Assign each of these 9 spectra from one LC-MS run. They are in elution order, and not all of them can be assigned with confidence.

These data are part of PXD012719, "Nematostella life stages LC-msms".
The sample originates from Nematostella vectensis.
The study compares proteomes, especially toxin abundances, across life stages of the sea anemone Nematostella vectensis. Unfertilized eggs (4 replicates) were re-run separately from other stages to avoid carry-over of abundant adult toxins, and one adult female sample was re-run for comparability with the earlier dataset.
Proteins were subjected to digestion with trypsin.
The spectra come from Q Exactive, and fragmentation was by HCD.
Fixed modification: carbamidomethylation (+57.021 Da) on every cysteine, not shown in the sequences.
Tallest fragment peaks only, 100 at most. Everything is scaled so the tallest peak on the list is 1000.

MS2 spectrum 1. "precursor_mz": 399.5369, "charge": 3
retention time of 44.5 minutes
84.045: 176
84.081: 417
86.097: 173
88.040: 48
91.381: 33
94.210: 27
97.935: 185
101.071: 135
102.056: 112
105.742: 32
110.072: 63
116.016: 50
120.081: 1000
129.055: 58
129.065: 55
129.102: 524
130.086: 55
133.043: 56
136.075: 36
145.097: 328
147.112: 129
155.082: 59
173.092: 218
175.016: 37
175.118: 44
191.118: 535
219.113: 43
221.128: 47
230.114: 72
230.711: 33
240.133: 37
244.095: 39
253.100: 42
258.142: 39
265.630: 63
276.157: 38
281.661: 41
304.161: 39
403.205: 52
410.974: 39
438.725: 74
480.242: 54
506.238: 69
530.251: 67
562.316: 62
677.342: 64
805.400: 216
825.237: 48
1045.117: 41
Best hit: no peptide assigned
Neutral mass: 1195.589 Da

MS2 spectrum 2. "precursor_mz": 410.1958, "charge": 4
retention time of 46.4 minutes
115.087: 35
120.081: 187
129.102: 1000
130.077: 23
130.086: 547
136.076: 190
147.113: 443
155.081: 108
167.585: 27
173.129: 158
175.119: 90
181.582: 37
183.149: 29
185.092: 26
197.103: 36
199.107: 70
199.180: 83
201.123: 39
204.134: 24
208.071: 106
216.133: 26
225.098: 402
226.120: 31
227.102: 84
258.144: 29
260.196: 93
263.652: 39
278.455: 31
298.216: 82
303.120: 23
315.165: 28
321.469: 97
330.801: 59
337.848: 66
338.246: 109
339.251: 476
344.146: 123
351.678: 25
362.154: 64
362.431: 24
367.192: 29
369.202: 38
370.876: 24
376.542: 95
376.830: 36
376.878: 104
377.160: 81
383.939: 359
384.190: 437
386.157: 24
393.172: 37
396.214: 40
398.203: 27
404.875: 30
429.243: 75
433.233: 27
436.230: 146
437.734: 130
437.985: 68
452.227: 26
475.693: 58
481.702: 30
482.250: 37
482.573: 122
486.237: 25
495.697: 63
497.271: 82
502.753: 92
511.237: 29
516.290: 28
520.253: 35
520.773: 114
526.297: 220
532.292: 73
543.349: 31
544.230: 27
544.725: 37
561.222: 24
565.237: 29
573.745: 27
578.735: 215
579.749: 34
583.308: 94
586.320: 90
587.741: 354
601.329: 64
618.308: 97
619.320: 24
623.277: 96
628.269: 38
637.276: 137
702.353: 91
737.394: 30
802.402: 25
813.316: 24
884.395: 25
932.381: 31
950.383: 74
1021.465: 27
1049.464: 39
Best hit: no peptide assigned
Neutral mass: 1636.754 Da

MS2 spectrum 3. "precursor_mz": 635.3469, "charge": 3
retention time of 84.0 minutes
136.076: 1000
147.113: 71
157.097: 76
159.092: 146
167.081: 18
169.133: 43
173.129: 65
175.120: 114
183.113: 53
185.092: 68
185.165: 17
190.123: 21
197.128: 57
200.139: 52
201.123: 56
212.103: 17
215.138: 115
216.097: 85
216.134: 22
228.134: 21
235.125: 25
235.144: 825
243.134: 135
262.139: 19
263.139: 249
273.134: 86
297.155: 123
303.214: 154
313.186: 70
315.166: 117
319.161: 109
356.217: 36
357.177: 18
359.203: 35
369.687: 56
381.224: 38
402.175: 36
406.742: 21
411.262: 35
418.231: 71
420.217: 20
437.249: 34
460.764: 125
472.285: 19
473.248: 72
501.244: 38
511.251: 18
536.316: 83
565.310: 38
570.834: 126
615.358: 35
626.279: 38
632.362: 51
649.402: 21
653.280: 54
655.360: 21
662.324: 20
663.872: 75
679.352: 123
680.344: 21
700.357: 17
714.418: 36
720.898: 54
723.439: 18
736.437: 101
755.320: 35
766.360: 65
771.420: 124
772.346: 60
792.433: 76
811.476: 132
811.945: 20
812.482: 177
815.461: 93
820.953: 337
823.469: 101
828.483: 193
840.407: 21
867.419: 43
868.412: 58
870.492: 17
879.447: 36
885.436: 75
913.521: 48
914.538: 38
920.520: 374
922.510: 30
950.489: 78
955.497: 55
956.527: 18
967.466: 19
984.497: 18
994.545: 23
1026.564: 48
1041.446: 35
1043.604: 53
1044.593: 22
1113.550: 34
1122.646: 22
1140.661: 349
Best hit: QGVKDDEIVPSSIVYVR
Conf.: 0.90
Other contenders: none in contention
PTMs: none; Matched intensity: 27%; Neutral mass: 1903.019 Da
Assignments: immonium Y = 136.076, y1 = 175.120, y3-NH3 = 420.217, y3 = 437.249, y8++ = 460.764, b5-NH3 = 511.251, y4 = 536.316, b6-NH3 = 626.279, y5 = 649.402, y6 = 736.437, b7-NH3 = 755.320, b7 = 772.346, y7 = 823.469, b8-H2O = 867.419, b8-NH3 = 868.412, b8 = 885.436, y8 = 920.520, b9-NH3 = 967.466, b9 = 984.497

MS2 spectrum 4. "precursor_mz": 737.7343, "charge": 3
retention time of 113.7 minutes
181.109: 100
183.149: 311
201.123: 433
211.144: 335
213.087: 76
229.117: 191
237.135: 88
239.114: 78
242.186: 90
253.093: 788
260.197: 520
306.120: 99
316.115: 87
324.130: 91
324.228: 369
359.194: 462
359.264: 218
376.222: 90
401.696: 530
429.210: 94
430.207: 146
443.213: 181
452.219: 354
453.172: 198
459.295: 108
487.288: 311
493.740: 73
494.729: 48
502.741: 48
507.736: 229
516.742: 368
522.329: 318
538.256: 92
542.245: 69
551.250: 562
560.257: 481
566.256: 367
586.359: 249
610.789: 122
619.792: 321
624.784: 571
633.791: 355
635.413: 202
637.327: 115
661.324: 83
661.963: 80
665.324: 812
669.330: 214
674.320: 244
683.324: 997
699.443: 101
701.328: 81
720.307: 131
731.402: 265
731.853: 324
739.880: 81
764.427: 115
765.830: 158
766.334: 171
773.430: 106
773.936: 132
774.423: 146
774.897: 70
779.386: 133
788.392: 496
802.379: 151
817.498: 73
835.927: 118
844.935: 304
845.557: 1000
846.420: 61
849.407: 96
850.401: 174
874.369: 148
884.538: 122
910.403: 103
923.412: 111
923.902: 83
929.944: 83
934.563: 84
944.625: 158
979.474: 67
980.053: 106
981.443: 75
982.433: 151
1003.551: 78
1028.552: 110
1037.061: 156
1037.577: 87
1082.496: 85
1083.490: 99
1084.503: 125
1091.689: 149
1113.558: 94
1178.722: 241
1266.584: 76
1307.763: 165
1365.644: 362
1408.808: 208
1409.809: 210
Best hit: unassigned
Neutral mass: 2210.181 Da

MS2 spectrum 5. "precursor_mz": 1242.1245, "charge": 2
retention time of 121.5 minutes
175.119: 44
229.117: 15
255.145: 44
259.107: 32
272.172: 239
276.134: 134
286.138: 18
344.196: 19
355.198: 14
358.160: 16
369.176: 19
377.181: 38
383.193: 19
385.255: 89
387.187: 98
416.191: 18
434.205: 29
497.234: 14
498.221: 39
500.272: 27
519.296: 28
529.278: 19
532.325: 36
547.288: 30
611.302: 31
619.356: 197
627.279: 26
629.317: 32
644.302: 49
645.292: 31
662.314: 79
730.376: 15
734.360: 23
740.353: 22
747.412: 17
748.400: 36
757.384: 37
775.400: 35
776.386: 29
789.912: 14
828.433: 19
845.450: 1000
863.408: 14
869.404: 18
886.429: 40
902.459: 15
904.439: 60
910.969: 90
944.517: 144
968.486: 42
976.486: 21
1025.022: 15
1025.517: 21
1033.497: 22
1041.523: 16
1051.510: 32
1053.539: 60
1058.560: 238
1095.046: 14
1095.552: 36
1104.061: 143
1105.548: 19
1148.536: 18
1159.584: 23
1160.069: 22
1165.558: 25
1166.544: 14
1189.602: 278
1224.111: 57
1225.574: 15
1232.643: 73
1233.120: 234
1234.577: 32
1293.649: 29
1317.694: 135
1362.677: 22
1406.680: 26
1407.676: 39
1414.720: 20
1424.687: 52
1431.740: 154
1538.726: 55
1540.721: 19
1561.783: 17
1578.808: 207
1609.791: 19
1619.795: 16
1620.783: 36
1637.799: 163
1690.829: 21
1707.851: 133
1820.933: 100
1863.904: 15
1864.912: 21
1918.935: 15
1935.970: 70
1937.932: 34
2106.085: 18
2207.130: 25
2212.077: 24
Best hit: no peptide assigned
Neutral mass: 2482.234 Da

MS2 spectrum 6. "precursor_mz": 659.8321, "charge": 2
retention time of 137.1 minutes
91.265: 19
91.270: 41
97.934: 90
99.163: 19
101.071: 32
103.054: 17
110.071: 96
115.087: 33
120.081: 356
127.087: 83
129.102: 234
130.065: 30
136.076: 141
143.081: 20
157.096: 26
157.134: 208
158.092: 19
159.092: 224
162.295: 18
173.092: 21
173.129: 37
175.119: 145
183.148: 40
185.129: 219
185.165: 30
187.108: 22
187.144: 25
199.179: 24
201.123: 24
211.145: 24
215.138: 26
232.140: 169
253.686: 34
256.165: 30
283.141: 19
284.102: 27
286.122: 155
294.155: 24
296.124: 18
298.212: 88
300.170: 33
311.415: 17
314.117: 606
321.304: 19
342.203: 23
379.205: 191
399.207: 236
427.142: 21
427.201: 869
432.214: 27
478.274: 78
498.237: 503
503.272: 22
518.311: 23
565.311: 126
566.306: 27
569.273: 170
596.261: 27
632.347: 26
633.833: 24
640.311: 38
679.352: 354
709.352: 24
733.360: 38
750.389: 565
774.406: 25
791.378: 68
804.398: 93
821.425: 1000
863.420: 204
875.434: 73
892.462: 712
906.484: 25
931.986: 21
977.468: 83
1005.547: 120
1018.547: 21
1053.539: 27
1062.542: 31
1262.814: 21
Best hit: not identified
Neutral mass: 1317.650 Da

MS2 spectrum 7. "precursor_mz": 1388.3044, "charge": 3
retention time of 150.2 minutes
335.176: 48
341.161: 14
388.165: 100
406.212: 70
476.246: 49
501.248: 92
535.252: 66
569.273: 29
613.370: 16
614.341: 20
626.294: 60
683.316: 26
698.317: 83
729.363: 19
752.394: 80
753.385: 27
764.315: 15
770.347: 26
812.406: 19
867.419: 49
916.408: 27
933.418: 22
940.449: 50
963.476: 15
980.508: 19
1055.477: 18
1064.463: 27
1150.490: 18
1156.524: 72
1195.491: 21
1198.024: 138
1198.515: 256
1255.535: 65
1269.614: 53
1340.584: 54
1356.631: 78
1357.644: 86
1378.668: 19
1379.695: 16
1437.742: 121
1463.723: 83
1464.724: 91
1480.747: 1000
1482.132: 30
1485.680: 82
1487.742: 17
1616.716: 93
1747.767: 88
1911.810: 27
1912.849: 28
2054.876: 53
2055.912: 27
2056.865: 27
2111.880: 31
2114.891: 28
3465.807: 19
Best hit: unidentified
Neutral mass: 4161.891 Da

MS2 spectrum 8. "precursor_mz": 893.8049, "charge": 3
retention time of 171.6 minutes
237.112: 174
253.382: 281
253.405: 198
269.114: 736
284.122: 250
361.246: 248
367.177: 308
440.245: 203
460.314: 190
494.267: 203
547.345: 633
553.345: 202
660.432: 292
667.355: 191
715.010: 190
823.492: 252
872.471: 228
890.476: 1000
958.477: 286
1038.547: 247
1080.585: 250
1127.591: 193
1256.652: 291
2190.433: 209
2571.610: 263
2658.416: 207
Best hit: no confident match
Neutral mass: 2678.393 Da

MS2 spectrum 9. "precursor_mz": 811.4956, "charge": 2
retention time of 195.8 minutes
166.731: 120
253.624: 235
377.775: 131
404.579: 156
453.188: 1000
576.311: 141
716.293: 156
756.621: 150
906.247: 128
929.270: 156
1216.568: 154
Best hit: no reliable match
Neutral mass: 1620.977 Da